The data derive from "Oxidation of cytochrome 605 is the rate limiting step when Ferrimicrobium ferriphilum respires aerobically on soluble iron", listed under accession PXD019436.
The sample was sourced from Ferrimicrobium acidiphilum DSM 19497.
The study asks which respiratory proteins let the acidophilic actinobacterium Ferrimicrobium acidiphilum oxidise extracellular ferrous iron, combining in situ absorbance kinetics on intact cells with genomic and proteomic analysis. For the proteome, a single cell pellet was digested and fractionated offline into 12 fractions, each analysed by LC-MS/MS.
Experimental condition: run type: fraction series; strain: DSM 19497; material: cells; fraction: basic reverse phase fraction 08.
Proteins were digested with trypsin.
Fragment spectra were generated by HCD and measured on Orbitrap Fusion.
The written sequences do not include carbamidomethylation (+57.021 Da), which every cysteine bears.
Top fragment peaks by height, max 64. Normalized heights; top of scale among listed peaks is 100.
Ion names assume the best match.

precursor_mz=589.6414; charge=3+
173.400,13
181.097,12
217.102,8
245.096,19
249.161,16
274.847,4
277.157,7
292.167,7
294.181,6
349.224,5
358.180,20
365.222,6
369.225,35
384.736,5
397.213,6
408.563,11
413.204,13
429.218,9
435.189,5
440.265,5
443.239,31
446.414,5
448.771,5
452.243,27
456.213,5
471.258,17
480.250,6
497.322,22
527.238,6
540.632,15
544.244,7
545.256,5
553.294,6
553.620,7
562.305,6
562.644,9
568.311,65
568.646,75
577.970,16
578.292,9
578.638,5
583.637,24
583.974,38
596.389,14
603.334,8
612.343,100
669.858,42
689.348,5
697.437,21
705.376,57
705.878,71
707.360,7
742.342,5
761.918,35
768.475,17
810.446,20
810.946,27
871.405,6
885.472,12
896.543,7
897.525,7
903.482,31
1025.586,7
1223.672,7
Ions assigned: 369.23 = y3, 497.32 = y4, 249.16 = y4(2+), 596.39 = y5, 697.44 = y6, 349.22 = y6(2+), 768.48 = y7, 384.74 = y7(2+), 896.54 = y8, 448.77 = y8(2+), 1025.59 = y9, 1223.67 = y11, 612.34 = y11(2+), 669.86 = y12(2+), 705.38 = y13(2+), 761.92 = y14(2+), 810.45 = y15(2+), 540.63 = y15(3+), 245.10 = b2, 358.18 = b3, 429.22 = b4, 544.24 = b5, 742.34 = b7, 603.33 = y11-H2O(2+), 181.10 = b2-CH4SO, 294.18 = b3-CH4SO, 365.22 = b4-CH4SO, 480.25 = b5-CH4SO, 217.10 = a2, 568.31 = prec-CH4SO(3+), 583.64 = prec-H2O(3+), 583.97 = prec-NH3(3+), 456.21 = internal PTEQ, 568.65 = prec-CH4SO(3+) isotope, 705.88 = y13(2+) isotope, 810.95 = y15(2+) isotope
ID: M(+15.99)PLADPTEQATVKPPR
Estimated confidence: confident
Modified residues: oxidation on M1
Backbone bonds with an ion: 12 of 15
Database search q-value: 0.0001
From protein: Menaquinol-cytochrome c reductase cytochrome c subunit (qcrC, A0A0D8FWD7)
Measured neutral mass: 1765.902 Da